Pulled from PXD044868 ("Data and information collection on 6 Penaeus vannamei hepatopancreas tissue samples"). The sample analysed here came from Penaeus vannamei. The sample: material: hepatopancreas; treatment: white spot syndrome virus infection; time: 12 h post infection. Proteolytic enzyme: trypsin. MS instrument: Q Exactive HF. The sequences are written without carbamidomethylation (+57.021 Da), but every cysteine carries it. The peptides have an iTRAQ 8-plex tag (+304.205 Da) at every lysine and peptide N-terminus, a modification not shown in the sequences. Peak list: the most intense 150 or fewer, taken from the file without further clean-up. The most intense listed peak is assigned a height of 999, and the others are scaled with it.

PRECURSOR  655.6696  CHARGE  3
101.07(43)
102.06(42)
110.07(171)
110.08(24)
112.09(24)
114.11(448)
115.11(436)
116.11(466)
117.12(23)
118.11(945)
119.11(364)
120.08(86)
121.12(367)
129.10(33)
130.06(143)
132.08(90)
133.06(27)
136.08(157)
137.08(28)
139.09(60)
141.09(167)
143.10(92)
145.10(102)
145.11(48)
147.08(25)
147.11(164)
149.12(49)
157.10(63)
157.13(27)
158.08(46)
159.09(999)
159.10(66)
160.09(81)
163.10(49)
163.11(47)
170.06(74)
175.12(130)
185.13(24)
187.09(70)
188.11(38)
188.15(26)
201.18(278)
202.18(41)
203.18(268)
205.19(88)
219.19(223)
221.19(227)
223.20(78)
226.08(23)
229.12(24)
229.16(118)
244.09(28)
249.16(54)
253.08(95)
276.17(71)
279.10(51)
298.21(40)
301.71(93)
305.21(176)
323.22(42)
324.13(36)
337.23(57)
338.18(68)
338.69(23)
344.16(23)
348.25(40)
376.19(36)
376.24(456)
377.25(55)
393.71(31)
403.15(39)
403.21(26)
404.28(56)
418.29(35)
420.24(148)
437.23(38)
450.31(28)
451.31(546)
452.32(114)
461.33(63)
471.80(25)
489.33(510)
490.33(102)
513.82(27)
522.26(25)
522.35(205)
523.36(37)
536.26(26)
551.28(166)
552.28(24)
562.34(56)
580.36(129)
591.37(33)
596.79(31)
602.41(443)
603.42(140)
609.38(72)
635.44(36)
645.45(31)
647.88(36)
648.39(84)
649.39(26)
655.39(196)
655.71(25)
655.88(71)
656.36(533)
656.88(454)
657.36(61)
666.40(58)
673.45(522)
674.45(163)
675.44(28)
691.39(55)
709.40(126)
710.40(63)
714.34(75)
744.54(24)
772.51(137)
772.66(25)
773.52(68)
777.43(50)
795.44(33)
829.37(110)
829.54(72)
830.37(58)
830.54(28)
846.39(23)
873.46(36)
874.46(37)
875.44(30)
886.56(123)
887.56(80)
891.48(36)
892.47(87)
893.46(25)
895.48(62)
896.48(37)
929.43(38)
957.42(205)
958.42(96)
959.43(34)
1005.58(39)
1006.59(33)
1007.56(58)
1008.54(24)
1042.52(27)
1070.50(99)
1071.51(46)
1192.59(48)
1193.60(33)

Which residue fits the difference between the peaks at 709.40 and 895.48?
The interval measures 186.08 and matches tryptophan (W), residue mass 186.08.

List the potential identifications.
- DMYDQLWEEK (confidence 0.99)

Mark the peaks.
y(1) 451.31, y(2) 580.36, y(3) 709.40, y(4) 895.48, b(1) 420.24, b(2) 551.28, b(3) 714.34, b(4) 829.37, b(5) 957.42, b(6) 1070.50, y(2)-H2O 562.34, y(3)-H2O 691.39, a(5) 929.43, a(6) 1042.52, immonium Q 101.07, immonium E 102.06, immonium Y 136.08, immonium W 159.09, tag reporter 114.11, tag reporter 115.11, tag reporter 116.11, tag reporter 117.12, tag reporter 118.11, tag reporter 119.11, tag reporter 121.12, immonium Y 13C 137.08, immonium W 13C 160.09, b(2) 13C 552.28, y(3) 13C 710.40, b(4) 13C 830.37, y(4) 13C 896.48, b(5) 13C 958.42, b(5) 13C2 959.43, b(6) 13C 1071.51

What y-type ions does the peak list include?
y1, y2, y3 and y4.